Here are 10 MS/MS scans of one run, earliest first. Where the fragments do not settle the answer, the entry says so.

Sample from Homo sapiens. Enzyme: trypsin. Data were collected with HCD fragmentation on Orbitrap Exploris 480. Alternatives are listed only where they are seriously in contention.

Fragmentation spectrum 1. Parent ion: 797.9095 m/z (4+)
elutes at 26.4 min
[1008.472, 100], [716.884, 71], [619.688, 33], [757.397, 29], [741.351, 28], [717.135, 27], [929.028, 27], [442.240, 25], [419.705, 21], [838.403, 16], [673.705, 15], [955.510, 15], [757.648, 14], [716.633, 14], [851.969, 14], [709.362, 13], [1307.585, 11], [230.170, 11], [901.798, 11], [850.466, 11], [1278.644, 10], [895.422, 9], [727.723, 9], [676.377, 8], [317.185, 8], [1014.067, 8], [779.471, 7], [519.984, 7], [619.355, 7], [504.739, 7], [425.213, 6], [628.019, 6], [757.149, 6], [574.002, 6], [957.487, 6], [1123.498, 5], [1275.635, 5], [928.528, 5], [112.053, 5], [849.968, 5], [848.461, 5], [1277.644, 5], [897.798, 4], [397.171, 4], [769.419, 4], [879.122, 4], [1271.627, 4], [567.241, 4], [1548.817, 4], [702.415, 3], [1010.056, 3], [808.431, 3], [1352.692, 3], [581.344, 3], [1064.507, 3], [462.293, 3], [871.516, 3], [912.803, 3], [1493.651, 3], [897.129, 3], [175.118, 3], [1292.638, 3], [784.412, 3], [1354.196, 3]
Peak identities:
| m/z | ion |
|---|---|
| 175.118 | y1 +R |
| 741.351 | y7 |
| 838.403 | y8 +P |
| 419.705 | y8^2+ |
| 895.422 | y9 +G |
Candidate peptides:
1. (+304.21)-GETGPHGYK(+304.21)GMVGAIGATGPPGEEGPR with an M+1 precursor (prob. 0.60)

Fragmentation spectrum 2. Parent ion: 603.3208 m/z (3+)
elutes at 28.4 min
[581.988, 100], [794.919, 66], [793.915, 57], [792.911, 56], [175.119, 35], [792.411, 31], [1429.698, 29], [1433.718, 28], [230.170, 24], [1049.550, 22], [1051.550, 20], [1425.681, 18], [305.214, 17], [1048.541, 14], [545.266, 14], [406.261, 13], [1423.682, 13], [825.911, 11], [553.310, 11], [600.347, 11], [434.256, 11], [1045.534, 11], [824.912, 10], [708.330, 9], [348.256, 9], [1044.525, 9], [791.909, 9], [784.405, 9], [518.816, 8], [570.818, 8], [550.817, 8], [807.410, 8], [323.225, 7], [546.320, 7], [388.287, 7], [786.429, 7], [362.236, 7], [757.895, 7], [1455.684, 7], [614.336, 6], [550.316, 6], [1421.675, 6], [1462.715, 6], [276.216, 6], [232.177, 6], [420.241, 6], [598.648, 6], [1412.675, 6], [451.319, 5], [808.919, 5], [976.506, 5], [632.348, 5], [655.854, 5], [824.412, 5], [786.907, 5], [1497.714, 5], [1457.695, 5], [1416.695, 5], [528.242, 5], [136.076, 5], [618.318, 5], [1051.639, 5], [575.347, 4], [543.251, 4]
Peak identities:
| m/z | ion |
|---|---|
| 175.119 | y1 +R |
| 545.266 | y5 |
| 708.330 | y6 +Y |
| 570.818 | y7^2+ +K(+304.21) |
| 614.336 | y8^2+ +S |
| 434.256 | b1 +(+304.21)-Q(+0.98) |
| 550.817 | b4^2+ +M(+15.99)SK(+304.21) |
| 632.348 | b5^2+ +Y |
| 528.242 | y5-NH3 |
| 406.261 | a1 |
| 581.988 | precursor-CH4SO^3+ |
| 136.076 | imm Y |
| 305.214 | tag ion |
Candidate peptides:
1. (+304.21)-Q(+0.98)M(+15.99)SK(+304.21)YPSGER (prob. 0.85)
Elemental formula: C65[13C]14H128N16[15N]4O25S; Cleavages seen: 6 of 9; Order not fixed by the main ion series: P6-E9

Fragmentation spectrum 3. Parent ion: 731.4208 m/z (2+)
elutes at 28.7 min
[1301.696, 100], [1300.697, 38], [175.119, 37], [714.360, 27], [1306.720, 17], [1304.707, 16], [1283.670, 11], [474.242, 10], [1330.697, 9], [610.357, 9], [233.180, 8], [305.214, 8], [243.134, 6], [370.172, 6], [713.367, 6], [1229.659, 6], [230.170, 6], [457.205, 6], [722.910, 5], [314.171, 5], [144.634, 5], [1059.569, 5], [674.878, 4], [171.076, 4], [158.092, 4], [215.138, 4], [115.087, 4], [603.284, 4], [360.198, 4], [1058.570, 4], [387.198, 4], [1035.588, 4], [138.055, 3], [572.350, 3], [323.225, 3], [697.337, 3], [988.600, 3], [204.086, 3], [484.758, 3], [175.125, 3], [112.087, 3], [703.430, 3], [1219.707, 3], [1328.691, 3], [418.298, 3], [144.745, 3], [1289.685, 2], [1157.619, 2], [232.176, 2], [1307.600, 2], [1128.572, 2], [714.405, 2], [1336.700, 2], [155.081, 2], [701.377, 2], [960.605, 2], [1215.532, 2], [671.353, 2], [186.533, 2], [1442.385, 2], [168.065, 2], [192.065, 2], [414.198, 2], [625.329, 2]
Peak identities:
| m/z | ion |
|---|---|
| 175.119 | y1 +R |
| 360.198 | y4 +GGA |
| 474.242 | y5 +N |
| 603.284 | y6 +E |
| 1035.588 | y7 +K(+304.21) |
| 1219.707 | y9 +AL |
| 610.357 | y9^2+ |
| 674.878 | y10^2+ +E |
| 243.134 | b2 +LE |
| 314.171 | b3 +A |
| 988.600 | b6 +LK(+304.21)E |
| 158.092 | y1-NH3 |
| 215.138 | a2 |
| 960.605 | a6 |
| 722.910 | precursor-NH3^2+ |
| 112.087 | imm R-NH3 |
| 305.214 | tag ion |
Candidate peptides:
1. LEALK(+304.21)ENGGAR (prob. 0.99)
Elemental formula: C56[13C]7H109N17[15N]2O20; Cleavages seen: 8 of 10; From protein: Apolipoprotein A-I (APOA1, P02647); Residues: 202-212; Order not fixed by the main ion series: G8-A10

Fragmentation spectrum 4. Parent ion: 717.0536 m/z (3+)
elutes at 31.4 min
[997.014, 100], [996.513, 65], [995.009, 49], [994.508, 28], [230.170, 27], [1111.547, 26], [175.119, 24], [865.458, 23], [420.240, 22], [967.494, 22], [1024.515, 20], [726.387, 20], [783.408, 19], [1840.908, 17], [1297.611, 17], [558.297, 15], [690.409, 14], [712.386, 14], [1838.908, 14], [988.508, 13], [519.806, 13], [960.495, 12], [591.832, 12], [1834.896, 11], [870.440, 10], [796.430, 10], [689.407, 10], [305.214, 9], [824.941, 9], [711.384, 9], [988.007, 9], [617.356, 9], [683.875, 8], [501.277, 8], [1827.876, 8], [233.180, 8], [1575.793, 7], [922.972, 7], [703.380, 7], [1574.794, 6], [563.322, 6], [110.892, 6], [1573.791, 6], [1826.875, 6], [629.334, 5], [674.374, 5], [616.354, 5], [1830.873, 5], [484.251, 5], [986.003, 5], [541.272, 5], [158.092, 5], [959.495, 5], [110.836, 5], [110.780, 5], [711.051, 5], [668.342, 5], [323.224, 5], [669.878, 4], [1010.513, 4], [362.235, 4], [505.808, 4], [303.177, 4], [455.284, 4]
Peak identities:
| m/z | ion |
|---|---|
| 175.119 | y1 +R |
| 303.177 | y3 +GA |
| 501.277 | y5 +PT |
| 558.297 | y6 +G |
| 629.334 | y7 +A |
| 726.387 | y8 +P |
| 783.408 | y9 +G |
| 870.440 | y10 +S |
| 967.494 | y11 +P |
| 484.251 | y11^2+ |
| 1024.515 | y12 +G |
| 1111.547 | y13 +S |
| 1297.611 | y15 +GE |
| 865.458 | y16^2+ +K(+304.21) |
| 420.240 | b1 +(+304.21)-D |
| 455.284 | b3^2+ +K(+304.21)G |
| 519.806 | b4^2+ +E |
| 563.322 | b5^2+ +S |
| 591.832 | b6^2+ +G |
| 683.875 | b8^2+ +PS |
| 712.386 | b9^2+ +G |
| 796.430 | b11^2+ +PA |
| 824.941 | b12^2+ +G |
| 158.092 | y1-NH3 |
| 541.272 | y6-NH3 |
| 703.380 | b9-H2O^2+ |
| 711.051 | precursor-H2O^3+ |
| 305.214 | tag ion |
| 711.384 | precursor-H2O^3+ 13C |
Candidate peptides:
1. (+304.21)-DK(+304.21)GESGPSGPAGPTGAR (prob. 0.99)
Elemental formula: C78[13C]14H151N23[15N]4O31; Cleavages seen: 14 of 16; From protein: Collagen alpha-1(I) chain (COL1A1, P02452); Residues: 780-796; Order not fixed by the main ion series: P13-T14, G15-A16

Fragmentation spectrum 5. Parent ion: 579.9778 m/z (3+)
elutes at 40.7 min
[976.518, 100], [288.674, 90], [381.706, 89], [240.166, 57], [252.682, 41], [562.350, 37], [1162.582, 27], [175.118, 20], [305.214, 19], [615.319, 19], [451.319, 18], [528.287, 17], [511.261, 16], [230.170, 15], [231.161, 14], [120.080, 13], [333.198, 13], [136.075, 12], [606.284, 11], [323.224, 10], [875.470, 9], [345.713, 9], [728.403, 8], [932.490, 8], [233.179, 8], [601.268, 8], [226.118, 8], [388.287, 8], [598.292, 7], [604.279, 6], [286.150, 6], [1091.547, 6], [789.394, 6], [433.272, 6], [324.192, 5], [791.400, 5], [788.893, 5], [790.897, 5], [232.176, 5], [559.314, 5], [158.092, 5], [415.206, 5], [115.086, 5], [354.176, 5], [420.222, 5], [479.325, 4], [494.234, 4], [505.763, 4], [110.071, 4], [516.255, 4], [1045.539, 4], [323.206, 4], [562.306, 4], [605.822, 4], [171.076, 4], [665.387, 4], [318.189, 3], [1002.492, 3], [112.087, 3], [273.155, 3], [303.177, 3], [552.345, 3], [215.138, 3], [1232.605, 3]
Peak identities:
| m/z | ion |
|---|---|
| 175.118 | y1 +R |
| 303.177 | y2 +Q |
| 528.287 | y4 +PQ |
| 615.319 | y5 +S |
| 728.403 | y6 +I |
| 875.470 | y7 +F |
| 976.518 | y8 +T |
| 1091.547 | y9 +N(+0.98) |
| 1162.582 | y10 +A |
| 231.161 | b1^2+ +(+304.21)-R |
| 288.674 | b2^2+ +N(+0.98) |
| 324.192 | b3^2+ +A |
| 381.706 | b4^2+ +N(+0.98) |
| 505.763 | b6^2+ +TF |
| 562.306 | b7^2+ +I |
| 605.822 | b8^2+ +S |
| 158.092 | y1-NH3 |
| 286.150 | y2-NH3 |
| 511.261 | y4-NH3 |
| 598.292 | y5-NH3 |
| 559.314 | b2-NH3 |
| 226.118 | int PQ |
| 354.176 | int PQQ |
| 112.087 | imm R-NH3 |
| 120.080 | imm F |
| 305.214 | tag ion |
Candidate peptides:
1. (+304.21)-RN(+0.98)AN(+0.98)TFISPQQR (prob. 0.99)
Elemental formula: C68[13C]7H121N21[15N]2O24; Cleavages seen: 10 of 11; From protein: Matrix Gla protein (MGP, P08493); Residues: 38-49; Order not fixed by the main ion series: P9-Q10

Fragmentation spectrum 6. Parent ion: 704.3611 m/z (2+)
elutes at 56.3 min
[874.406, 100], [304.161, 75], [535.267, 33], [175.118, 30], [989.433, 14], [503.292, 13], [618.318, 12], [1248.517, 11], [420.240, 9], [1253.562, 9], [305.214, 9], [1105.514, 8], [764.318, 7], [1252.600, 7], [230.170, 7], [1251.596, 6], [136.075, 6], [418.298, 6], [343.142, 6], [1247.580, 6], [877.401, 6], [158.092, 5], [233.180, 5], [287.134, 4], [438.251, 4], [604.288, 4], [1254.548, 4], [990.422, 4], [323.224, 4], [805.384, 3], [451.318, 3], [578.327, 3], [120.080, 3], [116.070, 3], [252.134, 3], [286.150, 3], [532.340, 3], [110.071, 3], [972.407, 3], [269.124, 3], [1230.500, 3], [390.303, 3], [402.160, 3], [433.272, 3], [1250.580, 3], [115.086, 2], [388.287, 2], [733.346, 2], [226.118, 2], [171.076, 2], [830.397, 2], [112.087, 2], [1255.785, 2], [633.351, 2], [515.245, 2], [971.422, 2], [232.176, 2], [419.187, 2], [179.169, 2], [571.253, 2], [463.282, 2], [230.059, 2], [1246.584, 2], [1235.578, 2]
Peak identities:
| m/z | ion |
|---|---|
| 175.118 | y1 +R |
| 503.292 | y5 |
| 618.318 | y6 +D |
| 733.346 | y7 +N(+0.98) |
| 830.397 | y8 +P |
| 990.422 | y9 +C(+57.02) |
| 418.298 | b1 +(+304.21)-I |
| 578.327 | b2 +C(+57.02) |
| 158.092 | y1-NH3 |
| 390.303 | a1 |
| 112.087 | imm R-NH3 |
| 305.214 | tag ion |
Candidate peptides:
1. (+304.21)-IC(+57.02)PN(+0.98)DTGGLR (prob. 0.99)
Elemental formula: C52[13C]7H99N15[15N]2O20S; Cleavages seen: 6 of 9; From protein: Semaphorin-3C (SEMA3C, Q99985); Residues: 265-274; Order not fixed by the main ion series: T6-L9

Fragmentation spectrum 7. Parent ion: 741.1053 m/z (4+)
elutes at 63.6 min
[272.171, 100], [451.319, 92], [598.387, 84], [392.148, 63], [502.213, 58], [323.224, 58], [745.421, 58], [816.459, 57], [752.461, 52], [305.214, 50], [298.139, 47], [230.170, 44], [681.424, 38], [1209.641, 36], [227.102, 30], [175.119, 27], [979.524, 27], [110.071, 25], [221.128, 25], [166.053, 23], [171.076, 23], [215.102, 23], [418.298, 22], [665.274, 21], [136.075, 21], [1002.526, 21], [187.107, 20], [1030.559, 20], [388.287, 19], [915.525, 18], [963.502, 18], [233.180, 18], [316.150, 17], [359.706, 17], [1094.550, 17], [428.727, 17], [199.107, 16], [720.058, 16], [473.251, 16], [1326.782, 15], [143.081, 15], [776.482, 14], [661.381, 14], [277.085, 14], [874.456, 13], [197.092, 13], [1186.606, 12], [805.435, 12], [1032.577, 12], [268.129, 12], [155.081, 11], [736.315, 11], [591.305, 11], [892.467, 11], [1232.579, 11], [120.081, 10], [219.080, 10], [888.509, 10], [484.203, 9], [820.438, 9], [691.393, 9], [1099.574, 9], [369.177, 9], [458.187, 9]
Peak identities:
| m/z | ion |
|---|---|
| 418.298 | b1 +(+304.21)-L |
| 661.381 | b3 +NE |
| 805.435 | b5 +GS |
| 892.467 | b6 +S |
| 963.502 | b7 +A |
| 1094.550 | b8 +M |
| 874.456 | b6-H2O |
| 305.214 | tag ion |
Candidate peptides:
1. (+304.21)-LNEGSSAMANGMEEK(+304.21)EPEAPEM with an M+2 precursor (prob. 0.75)

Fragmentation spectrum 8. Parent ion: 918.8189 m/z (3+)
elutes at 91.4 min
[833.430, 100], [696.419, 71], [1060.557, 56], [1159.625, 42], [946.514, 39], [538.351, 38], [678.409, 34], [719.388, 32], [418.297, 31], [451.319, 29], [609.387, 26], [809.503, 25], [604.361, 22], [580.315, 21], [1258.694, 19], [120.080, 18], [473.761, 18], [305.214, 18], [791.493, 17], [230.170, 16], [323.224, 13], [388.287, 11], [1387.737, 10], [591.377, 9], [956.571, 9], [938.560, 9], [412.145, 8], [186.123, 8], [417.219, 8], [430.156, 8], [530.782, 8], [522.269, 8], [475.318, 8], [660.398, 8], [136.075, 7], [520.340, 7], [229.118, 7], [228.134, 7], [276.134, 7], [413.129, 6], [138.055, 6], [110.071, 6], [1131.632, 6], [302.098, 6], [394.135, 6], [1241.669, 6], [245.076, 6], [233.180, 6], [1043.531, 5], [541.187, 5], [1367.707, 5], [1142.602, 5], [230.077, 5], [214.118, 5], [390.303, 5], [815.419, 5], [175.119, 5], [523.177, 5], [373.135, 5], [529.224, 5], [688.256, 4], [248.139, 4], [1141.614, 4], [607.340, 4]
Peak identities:
| m/z | ion |
|---|---|
| 451.319 | y1 +K(+304.21) |
| 538.351 | y2 +S |
| 609.387 | y3 +A |
| 696.419 | y4 +S |
| 809.503 | y5 +I |
| 956.571 | y6 +F |
| 607.340 | y8^2+ +EQ |
| 1367.707 | y10 +GN(-17.03) |
| 418.297 | b1 +(+304.21)-L |
| 475.318 | b2 +G |
| 604.361 | b3 +E |
| 719.388 | b4 +D |
| 833.430 | b5 +N |
| 946.514 | b6 +I |
| 1060.557 | b7 +N |
| 1159.625 | b8 +V |
| 1258.694 | b9 +V |
| 1387.737 | b10 +E |
| 520.340 | y2-H2O |
| 591.377 | y3-H2O |
| 678.409 | y4-H2O |
| 791.493 | y5-H2O |
| 938.560 | y6-H2O |
| 815.419 | b5-H2O |
| 1043.531 | b7-NH3 |
| 1141.614 | b8-H2O |
| 1142.602 | b8-NH3 |
| 1241.669 | b9-NH3 |
| 390.303 | a1 |
| 1131.632 | a8 |
| 186.123 | int NV-CO |
| 214.118 | int NV |
| 228.134 | int NI |
| 229.118 | int VE |
| 230.077 | int DN |
| 245.076 | int ED |
| 248.139 | int QF-CO |
| 276.134 | int QF |
| 302.098 | int GED |
| 412.145 | int GN(-17.03)EQ |
| 413.129 | int EGN(-17.03)E |
| 120.080 | imm F |
| 305.214 | tag ion |
Candidate peptides:
1. (+304.21)-LGEDNINVVEGN(-17.03)EQFISASK(+304.21) (prob. 0.40)
2. (+304.21)-LGEDNINVVEGNEQ(-17.03)FISASK(+304.21) (prob. 0.30)
The fragments leave the site open.

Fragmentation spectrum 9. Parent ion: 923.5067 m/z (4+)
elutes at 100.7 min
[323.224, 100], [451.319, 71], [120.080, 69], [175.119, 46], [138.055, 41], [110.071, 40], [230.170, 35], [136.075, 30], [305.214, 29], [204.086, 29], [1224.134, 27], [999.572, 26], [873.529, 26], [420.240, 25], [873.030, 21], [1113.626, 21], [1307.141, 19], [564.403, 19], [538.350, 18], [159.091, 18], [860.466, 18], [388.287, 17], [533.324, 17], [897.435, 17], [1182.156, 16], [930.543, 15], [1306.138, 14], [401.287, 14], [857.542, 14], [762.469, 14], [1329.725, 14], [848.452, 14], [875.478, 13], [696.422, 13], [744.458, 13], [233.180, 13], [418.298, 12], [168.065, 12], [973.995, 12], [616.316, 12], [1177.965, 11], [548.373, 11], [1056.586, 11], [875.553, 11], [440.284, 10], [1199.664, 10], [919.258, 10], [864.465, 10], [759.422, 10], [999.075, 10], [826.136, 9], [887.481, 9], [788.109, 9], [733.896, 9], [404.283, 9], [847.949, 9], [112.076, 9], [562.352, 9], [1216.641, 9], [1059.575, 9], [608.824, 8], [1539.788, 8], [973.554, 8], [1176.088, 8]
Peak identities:
| m/z | ion |
|---|---|
| 175.119 | y1 +R |
| 401.287 | y3 +LL |
| 887.481 | y7 |
| 1199.664 | y10 +QAI |
| 873.030 | y12^2+ +K(+304.21)I |
| 930.543 | y13^2+ +N(+0.98) |
| 999.075 | y14^2+ +H |
| 1056.586 | y15^2+ +D |
| 788.109 | y17^3+ +HL |
| 420.240 | b1 +(+304.21)-D |
| 533.324 | b2 +L |
| 759.422 | b4 +PE |
| 860.466 | b5 +T |
| 973.554 | b6 +L |
| 1216.641 | b8 +NE |
| 1329.725 | b9 +L |
| 733.896 | b10^2+ +H |
| 847.949 | b12^2+ +LD |
| 973.995 | b14^2+ +HN(+0.98) |
| 919.258 | precursor-NH3^4+ |
| 110.071 | imm H |
| 305.214 | tag ion |
| 848.452 | b12^2+ 13C |
| 873.529 | y12^2+ 13C |
Candidate peptides:
1. (+304.21)-DLPETLNELHLDHN(+0.98)K(+304.21)IQAIELEDLLR (prob. 0.99)
Elemental formula: C151[13C]14H270N38[15N]4O52; Cleavages seen: 16 of 25; From protein: Biglycan (BGN, P21810); Residues: 226-251; Order not fixed by the main ion series: P3-E4, N7-E8, K15-I16, Q17-I19, E20-D23

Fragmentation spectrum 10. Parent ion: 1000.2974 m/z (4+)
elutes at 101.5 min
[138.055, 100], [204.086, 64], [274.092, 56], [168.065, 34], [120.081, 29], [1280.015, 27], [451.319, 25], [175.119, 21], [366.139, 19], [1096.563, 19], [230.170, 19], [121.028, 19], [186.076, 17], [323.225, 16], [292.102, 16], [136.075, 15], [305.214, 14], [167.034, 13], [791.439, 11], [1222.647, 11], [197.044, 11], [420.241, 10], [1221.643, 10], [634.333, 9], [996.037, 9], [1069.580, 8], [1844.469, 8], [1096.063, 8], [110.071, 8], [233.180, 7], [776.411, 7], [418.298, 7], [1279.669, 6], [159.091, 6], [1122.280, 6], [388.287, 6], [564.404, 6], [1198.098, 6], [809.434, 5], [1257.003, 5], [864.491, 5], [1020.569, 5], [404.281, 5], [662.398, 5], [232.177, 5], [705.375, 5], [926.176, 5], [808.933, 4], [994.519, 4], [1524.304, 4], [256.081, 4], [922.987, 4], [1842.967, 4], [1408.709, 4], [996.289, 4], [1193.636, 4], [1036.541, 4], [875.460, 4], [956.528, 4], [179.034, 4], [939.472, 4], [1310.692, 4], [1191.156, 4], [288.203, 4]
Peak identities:
| m/z | ion |
|---|---|
| 175.119 | y1 +R |
| 288.203 | y2 +L |
| 662.398 | y5 +INF |
| 791.439 | y6 +E |
| 1221.643 | y10 |
| 420.241 | b1 +(+304.21)-D |
| 634.333 | b3 +VD |
| 705.375 | b4 +A |
| 776.411 | b5 +A |
| 939.472 | b6 +Y |
| 808.933 | b9^2+ +MNK(+304.21) |
| 922.987 | b11^2+ +VE |
| 120.081 | imm F |
| 136.075 | imm Y |
| 305.214 | tag ion |
| 809.434 | b9^2+ 13C |
| 1222.647 | y10 13C |
Candidate peptides:
1. (+304.21)-DVDAAYMNK(+304.21)VELQAK(+304.21)ADTLTDEINFLR with an M+2 precursor (prob. 0.90)
Elemental formula: C158[13C]21H290N38[15N]6O55S; Cleavages seen: 12 of 26; Order not fixed by the main ion series: V2-D3, M7-K9, V10-E11, L12-D17, T18-D21, I23-F25